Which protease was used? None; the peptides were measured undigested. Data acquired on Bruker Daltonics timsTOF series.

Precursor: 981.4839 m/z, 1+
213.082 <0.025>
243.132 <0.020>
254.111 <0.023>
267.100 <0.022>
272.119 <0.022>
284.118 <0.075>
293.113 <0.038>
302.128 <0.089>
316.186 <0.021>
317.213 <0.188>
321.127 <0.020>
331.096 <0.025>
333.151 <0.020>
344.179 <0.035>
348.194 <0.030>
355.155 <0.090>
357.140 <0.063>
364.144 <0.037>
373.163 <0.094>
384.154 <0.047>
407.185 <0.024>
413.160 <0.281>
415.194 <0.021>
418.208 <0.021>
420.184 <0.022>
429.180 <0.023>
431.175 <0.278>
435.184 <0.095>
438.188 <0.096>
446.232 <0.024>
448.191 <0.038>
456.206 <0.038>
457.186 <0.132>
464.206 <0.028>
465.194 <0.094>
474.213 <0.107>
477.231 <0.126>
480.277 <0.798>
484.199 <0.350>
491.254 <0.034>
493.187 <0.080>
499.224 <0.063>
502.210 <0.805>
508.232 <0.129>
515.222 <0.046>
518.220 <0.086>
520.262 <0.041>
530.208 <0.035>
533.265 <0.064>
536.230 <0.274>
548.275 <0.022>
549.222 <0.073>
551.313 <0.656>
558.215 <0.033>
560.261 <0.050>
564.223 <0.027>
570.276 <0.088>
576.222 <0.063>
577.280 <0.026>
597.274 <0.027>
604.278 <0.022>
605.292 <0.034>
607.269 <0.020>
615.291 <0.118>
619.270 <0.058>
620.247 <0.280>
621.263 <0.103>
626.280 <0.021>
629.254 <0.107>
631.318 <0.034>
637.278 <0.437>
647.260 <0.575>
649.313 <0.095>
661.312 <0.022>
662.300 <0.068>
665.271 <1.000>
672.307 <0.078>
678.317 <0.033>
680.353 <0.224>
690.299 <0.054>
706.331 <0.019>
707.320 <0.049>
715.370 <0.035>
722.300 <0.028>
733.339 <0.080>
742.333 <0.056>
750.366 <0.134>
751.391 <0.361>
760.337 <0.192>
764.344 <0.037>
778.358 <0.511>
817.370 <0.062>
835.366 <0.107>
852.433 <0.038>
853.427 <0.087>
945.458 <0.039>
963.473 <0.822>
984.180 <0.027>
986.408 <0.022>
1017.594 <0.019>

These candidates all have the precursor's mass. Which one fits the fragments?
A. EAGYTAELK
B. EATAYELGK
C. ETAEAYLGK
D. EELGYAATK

Option C. b and y ion matches: 3 for A, 9 for B, 12 for C and 2 for D.

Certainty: secure, 99%
Ion assignments:
254.111 → int(AEA-H2O)
272.119 → int(AEA)
302.128 → b3
317.213 → y3
348.194 → int(AYL)
364.144 → int(EAY)
373.163 → int(TAEA)
413.160 → b4-H2O
431.175 → b4
435.184 → int(AEAY)
474.213 → a5
477.231 → int(EAYL)
480.277 → y4
484.199 → b5-H2O
502.210 → b5
551.313 → y5
637.278 → a6
647.260 → b6-H2O
665.271 → b6
680.353 → y6
750.366 → a7
751.391 → y7
760.337 → b7-H2O
778.358 → b7
817.370 → b8-H2O
835.366 → b8
852.433 → y8
963.473 → precursor-H2O